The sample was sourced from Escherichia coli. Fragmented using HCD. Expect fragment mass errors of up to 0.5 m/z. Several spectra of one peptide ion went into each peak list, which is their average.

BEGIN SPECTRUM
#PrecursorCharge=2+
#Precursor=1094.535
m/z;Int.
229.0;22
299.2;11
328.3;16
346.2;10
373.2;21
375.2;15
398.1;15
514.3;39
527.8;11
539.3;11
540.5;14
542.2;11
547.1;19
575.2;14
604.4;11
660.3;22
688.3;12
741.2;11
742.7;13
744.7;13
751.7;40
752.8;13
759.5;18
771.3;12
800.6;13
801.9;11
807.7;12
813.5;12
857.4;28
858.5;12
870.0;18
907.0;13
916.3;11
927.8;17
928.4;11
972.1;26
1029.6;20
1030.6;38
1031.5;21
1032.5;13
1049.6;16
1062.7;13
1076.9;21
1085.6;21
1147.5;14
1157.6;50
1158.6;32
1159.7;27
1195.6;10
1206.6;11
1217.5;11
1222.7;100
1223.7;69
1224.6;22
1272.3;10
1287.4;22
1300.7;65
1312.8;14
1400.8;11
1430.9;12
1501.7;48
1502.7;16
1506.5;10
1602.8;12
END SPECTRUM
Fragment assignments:
m/z 1300.7: y13
m/z 514.3: y5
m/z 857.4: y9
m/z 660.3: a6
m/z 1085.6: y11
m/z 373.2: b3
m/z 547.1: a5
m/z 575.2: b5
m/z 800.6: y8
m/z 858.5: y9 13C
m/z 771.3: b7-H2O
m/z 807.7: y16++
m/z 688.3: b6
m/z 346.2: y3
Possible identities: {"Q[Gln->pyro-Glu]FNSDITVTNLDGTGKPANGR": "99%"}
Modifications: cyclisation to pyroglutamate on Q1
Formula: C92H146N28O34
Theoretical neutral mass: 2187.0556 Da
Bonds covered: 9 of 20
Source protein: Multiphosphoryl transfer protein (fruB, P69811)
Protein positions: 312-332
Species: Escherichia coli
Order not shown by the fragments: Q1-N3, S4-D5, T7-V8, T9-N10, L11-D12, T14-K16, P17-A18, N19-R21